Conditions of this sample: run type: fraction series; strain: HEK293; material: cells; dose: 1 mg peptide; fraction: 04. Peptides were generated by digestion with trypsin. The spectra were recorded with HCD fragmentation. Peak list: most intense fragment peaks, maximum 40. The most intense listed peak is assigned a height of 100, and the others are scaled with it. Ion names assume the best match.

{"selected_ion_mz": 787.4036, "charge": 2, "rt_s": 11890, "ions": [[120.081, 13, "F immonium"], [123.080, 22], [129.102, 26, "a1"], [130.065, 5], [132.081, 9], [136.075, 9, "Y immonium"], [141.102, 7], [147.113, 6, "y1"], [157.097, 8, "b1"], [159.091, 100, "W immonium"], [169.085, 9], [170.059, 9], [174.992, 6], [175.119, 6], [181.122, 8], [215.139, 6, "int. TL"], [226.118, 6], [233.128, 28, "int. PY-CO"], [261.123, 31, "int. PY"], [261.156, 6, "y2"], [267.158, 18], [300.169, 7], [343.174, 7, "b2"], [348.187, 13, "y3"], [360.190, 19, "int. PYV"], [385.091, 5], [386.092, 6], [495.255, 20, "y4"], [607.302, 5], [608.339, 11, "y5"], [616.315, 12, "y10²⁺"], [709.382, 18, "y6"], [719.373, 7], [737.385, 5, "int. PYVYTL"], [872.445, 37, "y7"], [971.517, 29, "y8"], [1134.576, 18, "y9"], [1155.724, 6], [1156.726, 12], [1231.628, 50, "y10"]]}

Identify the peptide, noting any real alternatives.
{"[+43.0058]-IWPYVYTLFSNK": 0.99}

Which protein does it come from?
Adenylate kinase 4, mitochondrial (AK4, P27144), residues 202 to 213.

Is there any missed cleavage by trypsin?
None were missed.

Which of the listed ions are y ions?
y1, y2, y3, y4, y5, y6, y7, y8, y9 and y10.